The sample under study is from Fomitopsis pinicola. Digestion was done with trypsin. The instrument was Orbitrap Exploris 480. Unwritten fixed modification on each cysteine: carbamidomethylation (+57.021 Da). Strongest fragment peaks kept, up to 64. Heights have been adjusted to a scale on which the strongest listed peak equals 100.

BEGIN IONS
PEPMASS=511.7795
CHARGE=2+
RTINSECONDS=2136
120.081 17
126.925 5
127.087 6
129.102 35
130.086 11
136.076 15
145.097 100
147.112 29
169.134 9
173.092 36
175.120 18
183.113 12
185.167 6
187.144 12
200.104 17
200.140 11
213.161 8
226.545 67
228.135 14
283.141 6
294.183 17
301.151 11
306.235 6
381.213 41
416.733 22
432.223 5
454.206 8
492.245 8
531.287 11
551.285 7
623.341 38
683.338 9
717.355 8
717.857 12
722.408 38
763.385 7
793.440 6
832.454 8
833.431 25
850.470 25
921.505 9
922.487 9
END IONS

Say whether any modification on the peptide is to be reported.
No reportable modification.

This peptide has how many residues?
A total of 9 residues.

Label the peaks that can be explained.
[(120.081, "immonium F"), (129.102, "y1-H2O"), (130.086, "y1-NH3"), (145.097, "a2"), (147.112, "y1"), (173.092, "b2"), (185.167, "VI-CO internal"), (200.104, "AQ internal"), (200.140, "QV-CO internal"), (213.161, "VI internal"), (228.135, "QV internal"), (283.141, "b3-H2O"), (294.183, "y2"), (301.151, "b3"), (381.213, "y3"), (416.733, "y7-H2O++"), (492.245, "y4-H2O"), (623.341, "y5"), (722.408, "y6"), (832.454, "y7-H2O"), (850.470, "y7"), (921.505, "y8")]

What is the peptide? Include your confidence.
TAQVIESFK, confident, 99%